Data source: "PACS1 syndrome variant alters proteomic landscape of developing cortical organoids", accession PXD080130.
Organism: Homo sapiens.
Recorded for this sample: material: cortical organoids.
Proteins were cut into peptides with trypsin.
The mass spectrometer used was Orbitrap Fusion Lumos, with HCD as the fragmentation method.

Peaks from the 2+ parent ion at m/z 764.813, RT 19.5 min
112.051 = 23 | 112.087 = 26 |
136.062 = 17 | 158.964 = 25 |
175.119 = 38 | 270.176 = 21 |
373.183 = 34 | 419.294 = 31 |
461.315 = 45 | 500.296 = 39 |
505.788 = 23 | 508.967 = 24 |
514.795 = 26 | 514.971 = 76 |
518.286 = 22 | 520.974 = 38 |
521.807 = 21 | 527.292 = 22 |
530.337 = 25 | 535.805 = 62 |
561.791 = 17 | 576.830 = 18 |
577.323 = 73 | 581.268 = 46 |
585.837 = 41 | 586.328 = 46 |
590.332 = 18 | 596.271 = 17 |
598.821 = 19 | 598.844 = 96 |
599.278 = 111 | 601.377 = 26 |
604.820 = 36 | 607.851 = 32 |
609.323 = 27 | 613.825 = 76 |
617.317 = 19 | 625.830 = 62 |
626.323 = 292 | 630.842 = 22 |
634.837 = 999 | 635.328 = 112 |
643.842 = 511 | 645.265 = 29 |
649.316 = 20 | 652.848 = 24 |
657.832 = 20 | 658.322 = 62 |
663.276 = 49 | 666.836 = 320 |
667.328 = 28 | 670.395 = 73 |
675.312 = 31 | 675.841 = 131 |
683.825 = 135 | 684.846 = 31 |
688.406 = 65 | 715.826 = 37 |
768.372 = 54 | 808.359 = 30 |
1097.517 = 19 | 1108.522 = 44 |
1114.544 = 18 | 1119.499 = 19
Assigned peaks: 663.276 -> y5, 461.315 -> b1 +[TMTpro]-R, 373.183 -> y3-64, 599.278 -> y5-64, 645.265 -> y5-18, 530.337 -> b2-98, 601.377 -> b3-98, 768.372 -> b4-98, 649.316 -> b8-98^2, 715.826 -> precursor-98^2, 112.087 -> immonium R-17
Best hit: [TMTpro]-RS[Phospho]AS[Phospho]PERM[Oxidation]D
P(correct): 0.90
Alternative assignments: -
PTMs: a TMTpro tag on the N-terminus, phosphorylation on S2, phosphorylation on S4 and oxidation on M8; Formula: C48[13C]7H96N16[15N]2O26P2S; Theoretical neutral mass: 1527.6115 Da; Share of listed intensity explained: 10%; Backbone bonds with an ion: 2 of 8; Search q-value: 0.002; Organism: Homo sapiens; Residues whose order the peaks leave open: S2-S4, P5-D9